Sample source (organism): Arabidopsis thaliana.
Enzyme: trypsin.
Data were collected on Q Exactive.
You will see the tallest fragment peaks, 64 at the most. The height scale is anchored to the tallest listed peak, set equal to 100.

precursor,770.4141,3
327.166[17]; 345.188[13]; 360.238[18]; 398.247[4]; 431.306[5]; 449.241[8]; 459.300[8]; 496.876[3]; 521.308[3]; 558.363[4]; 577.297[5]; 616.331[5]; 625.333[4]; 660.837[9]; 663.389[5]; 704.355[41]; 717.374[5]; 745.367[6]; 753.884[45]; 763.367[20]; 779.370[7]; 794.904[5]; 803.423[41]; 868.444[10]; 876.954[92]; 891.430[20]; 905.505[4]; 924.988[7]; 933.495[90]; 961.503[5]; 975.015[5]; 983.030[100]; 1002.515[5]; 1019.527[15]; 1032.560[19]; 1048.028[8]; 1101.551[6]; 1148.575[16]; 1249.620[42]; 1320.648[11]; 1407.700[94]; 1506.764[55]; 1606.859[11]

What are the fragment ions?
y4 449.241; y5 577.297; y6 763.367; y7 891.430; y8 1019.527; y9 1148.575; y10 1249.620; y11 1320.648; y11²⁺ 660.837; y12 1407.700; y12²⁺ 704.355; y13 1506.764; y13²⁺ 753.884; y14²⁺ 803.423; y15²⁺ 876.954; y16²⁺ 933.495; y17²⁺ 983.030; y18²⁺ 1032.560; y6-H2O 745.367; y8-NH3 1002.515; y14-NH3²⁺ 794.904; y15-NH3²⁺ 868.444; y16-NH3²⁺ 924.988; b4-H2O 327.166; VVLF internal 459.300

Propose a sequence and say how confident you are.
{"GSTVVLFVVSATEKQWQSSQK": 0.99}

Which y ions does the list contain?
y4, y5, y6, y7, y8, y9, y10, y11, y12, y13, y14, y15, y16, y17 and y18.